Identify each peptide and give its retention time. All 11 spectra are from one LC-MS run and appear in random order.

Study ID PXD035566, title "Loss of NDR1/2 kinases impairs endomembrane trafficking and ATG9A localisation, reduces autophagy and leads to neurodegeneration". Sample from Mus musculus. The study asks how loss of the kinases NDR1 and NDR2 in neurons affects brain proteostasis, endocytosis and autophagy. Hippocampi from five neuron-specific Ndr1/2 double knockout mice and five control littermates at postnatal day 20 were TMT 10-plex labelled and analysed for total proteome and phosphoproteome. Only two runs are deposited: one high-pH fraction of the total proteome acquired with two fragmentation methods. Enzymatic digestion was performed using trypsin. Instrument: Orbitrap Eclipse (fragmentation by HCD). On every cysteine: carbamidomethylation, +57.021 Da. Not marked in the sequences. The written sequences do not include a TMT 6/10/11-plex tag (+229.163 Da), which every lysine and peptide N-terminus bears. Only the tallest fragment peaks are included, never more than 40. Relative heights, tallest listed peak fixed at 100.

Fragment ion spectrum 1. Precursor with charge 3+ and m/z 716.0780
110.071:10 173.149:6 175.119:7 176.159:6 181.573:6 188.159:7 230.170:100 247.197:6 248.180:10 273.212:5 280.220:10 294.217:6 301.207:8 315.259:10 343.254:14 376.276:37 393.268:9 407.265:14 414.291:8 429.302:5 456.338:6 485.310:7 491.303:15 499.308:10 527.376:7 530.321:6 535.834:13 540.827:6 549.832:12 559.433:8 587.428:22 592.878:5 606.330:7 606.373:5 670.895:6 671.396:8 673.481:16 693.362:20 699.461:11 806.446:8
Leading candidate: KPEPSTLEISDDK [99%]
Annotated peaks:
376.276	y1+
491.303	y2+
606.330	y3+
693.362	y4+
806.446	y5+
587.428	b1+
294.217	b1++
407.265	b3++
499.308	b5++
549.832	b6++
606.373	b7++
670.895	b8++
540.827	b6-H2O++
559.433	a1+
230.170	cleaved tag
671.396	b8++ isotope
Elution time: 67.0 minutes

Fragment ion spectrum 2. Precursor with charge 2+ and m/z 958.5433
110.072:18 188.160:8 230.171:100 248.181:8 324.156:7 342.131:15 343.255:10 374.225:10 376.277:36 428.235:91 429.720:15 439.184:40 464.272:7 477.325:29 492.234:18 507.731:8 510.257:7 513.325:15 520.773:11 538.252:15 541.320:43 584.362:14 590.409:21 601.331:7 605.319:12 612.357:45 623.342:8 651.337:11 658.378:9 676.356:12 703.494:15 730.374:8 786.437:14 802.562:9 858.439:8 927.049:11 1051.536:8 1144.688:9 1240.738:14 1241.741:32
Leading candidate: M(ox)DLAPPEDVLLTK [99%]
Annotated peaks:
376.277	y1+
477.325	y2+
590.409	y3+
703.494	y4+
802.562	y5+
1240.738	y9+
492.234	b2+
605.319	b3+
676.356	b4+
612.357	y9-NH3++
428.235	b2-CH4SO+
541.320	b3-CH4SO+
324.156	internal PPE
342.131	internal PED
439.184	internal PPED
538.252	internal PPEDV
651.337	internal PPEDVL
230.171	cleaved tag
Elution time: 112.3 minutes

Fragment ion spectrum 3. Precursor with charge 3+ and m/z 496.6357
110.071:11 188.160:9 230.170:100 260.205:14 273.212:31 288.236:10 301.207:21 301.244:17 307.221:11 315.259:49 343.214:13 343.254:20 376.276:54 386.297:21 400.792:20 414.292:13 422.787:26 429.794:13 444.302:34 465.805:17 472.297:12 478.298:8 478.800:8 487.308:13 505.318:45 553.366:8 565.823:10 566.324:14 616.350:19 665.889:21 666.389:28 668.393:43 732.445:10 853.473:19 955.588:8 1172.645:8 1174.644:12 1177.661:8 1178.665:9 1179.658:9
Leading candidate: ALRDAGGIEK [99%]
Annotated peaks:
376.276	y1+
505.318	y2+
732.445	y5+
301.207	b1+
414.292	b2+
343.214	b4++
487.308	y2-H2O+
553.366	b3-NH3+
668.393	b4-NH3+
853.473	b7-NH3+
273.212	a1+
386.297	a2+
230.170	cleaved tag
Elution time: 44.4 minutes

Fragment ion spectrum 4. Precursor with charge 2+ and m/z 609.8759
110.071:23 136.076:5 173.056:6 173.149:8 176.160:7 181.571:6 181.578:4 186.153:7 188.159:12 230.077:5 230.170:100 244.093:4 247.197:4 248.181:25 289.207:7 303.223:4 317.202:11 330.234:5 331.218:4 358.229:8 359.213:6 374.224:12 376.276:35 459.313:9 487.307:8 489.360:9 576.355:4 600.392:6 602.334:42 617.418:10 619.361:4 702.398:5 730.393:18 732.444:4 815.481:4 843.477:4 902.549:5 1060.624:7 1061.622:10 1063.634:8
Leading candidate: SGLDQIK [99%]
Annotated peaks:
376.276	y1+
489.360	y2+
617.418	y3+
732.444	y4+
902.549	y6+
317.202	b1+
374.224	b2+
487.307	b3+
602.334	b4+
730.393	b5+
843.477	b6+
600.392	y3-NH3+
289.207	a1+
459.313	a3+
702.398	a5+
815.481	a6+
230.170	cleaved tag
Elution time: 58.0 minutes

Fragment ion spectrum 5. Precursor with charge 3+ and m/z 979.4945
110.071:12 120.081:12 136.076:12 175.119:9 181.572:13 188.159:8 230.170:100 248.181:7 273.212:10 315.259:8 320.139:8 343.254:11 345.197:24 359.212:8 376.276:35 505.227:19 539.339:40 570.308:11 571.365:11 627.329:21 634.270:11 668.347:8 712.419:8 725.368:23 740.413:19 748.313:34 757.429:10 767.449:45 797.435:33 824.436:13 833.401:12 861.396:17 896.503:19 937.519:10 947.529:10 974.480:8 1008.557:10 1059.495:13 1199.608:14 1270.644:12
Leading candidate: DPQGLGVTSDAIADACQALVGPTAHSR [99%]
Annotated peaks:
175.119	y1+
668.347	y6+
725.368	y7+
824.436	y8+
937.519	y9+
1008.557	y10+
345.197	b1+
570.308	b3+
627.329	b4+
740.413	b5+
797.435	b6+
896.503	b7+
1199.608	b10+
1270.644	b11+
712.419	a5+
110.071	imm. H
230.170	cleaved tag
Elution time: 121.3 minutes

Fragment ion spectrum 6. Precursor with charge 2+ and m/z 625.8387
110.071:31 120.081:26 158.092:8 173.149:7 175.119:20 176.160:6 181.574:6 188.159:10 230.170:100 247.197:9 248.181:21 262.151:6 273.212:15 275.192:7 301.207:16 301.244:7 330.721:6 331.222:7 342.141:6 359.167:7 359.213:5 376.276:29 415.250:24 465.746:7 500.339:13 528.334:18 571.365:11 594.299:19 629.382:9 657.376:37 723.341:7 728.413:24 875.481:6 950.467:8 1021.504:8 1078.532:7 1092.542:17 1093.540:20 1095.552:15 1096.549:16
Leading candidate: ANIEAFNSR [99%]
Annotated peaks:
175.119	y1+
262.151	y2+
594.299	y5+
723.341	y6+
950.467	y8+
301.207	b1+
415.250	b2+
528.334	b3+
657.376	b4+
728.413	b5+
875.481	b6+
158.092	y1-NH3+
359.167	y3-NH3+
273.212	a1+
500.339	a3+
629.382	a4+
120.081	imm. F
230.170	cleaved tag
Elution time: 55.6 minutes

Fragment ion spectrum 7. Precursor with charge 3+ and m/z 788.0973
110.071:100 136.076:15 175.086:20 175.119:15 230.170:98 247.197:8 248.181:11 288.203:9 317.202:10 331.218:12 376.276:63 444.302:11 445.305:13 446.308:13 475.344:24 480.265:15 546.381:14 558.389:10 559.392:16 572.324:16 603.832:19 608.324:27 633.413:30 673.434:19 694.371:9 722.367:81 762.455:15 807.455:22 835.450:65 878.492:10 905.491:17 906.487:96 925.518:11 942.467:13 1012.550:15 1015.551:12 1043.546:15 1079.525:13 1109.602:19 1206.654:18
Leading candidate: SYQNLAHLPPSYESAVK [99%]
Annotated peaks:
376.276	y1+
475.344	y2+
546.381	y3+
633.413	y4+
762.455	y5+
925.518	y6+
1012.550	y7+
1109.602	y8+
1206.654	y9+
603.832	y9++
317.202	b1+
480.265	b2+
608.324	b3+
722.367	b4+
835.450	b5+
906.487	b6+
1043.546	b7+
694.371	a4+
807.455	a5+
878.492	a6+
1015.551	a7+
110.071	imm. H
136.076	imm. Y
230.170	cleaved tag
Elution time: 83.4 minutes

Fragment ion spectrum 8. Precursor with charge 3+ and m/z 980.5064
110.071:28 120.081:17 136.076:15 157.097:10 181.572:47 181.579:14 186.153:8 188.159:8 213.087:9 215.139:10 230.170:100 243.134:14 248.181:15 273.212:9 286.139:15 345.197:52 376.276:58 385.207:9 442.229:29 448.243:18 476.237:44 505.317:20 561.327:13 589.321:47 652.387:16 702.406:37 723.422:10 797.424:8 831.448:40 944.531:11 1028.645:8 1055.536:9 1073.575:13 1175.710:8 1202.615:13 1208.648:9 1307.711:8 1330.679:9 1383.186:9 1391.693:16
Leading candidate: DMLLELEEQLAESQRQYEEK [99%]
Annotated peaks:
376.276	y1+
505.317	y2+
797.424	y4+
345.197	b1+
476.237	b2+
589.321	b3+
702.406	b4+
831.448	b5+
944.531	b6+
1073.575	b7+
1202.615	b8+
1330.679	b9+
448.243	a2+
561.327	a3+
215.139	internal LE-CO
243.134	internal LE
442.229	internal EQLA
136.076	imm. Y
230.170	cleaved tag
Elution time: 151.5 minutes

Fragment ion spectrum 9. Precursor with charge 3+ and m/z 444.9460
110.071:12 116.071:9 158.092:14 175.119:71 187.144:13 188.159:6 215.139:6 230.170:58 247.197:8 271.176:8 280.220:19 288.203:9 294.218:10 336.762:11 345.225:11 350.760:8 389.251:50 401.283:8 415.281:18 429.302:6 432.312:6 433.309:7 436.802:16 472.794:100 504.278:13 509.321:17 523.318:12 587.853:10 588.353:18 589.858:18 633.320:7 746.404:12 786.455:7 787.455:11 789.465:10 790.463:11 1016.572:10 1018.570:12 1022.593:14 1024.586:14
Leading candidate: KLEDTIR [99%]
Annotated peaks:
175.119	y1+
288.203	y2+
389.251	y3+
504.278	y4+
633.320	y5+
746.404	y6+
294.218	b1++
350.760	b2++
415.281	b3++
472.794	b4++
523.318	b5++
158.092	y1-NH3+
271.176	y2-NH3+
187.144	internal TI-CO
215.139	internal TI
230.170	cleaved tag
Elution time: 42.9 minutes

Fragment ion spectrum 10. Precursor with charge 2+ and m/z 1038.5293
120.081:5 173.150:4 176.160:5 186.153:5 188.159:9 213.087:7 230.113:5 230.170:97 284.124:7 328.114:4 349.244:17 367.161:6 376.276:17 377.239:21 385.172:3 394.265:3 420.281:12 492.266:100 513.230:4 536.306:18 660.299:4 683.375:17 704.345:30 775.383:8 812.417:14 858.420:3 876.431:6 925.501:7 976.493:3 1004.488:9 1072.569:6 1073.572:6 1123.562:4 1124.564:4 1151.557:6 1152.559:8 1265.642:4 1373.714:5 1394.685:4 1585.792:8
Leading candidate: FDPDATQFIEFCK [99%]
Annotated peaks:
376.276	y1+
536.306	y2+
683.375	y3+
812.417	y4+
925.501	y5+
1072.569	y6+
377.239	b1+
492.266	b2+
704.345	b4+
775.383	b5+
876.431	b6+
1004.488	b7+
1151.557	b8+
858.420	b6-H2O+
349.244	a1+
976.493	a7+
1123.562	a8+
213.087	internal DP
230.113	internal TQ
284.124	internal PDA
328.114	internal DPD
385.172	internal PDAT
513.230	internal PDATQ
660.299	internal PDATQF
120.081	imm. F
230.170	cleaved tag
1073.572	y6+ isotope
1124.564	a8+ isotope
1152.559	b8+ isotope
Elution time: 133.7 minutes

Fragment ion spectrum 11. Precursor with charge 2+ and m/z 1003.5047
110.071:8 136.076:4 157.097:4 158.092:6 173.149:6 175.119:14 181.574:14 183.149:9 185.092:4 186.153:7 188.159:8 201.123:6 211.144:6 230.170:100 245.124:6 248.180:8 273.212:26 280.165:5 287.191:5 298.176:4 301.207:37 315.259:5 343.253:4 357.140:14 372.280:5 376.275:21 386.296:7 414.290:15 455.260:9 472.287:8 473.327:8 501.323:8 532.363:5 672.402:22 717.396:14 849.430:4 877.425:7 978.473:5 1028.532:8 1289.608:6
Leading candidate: ALSTDCTPSGDLSPLSR [99%]
Annotated peaks:
175.119	y1+
472.287	y4+
672.402	y6+
1028.532	y10+
1289.608	y12+
301.207	b1+
414.290	b2+
501.323	b3+
717.396	b5+
877.425	b6+
978.473	b7+
158.092	y1-NH3+
245.124	y2-NH3+
455.260	y4-NH3+
273.212	a1+
386.296	a2+
473.327	a3+
849.430	a6+
157.097	internal PS-CO
183.149	internal PL-CO
185.092	internal PS
201.123	internal LS
211.144	internal PL
280.165	internal LSP-H2O
298.176	internal LSP
357.140	internal PSGD
230.170	cleaved tag
Elution time: 85.4 minutes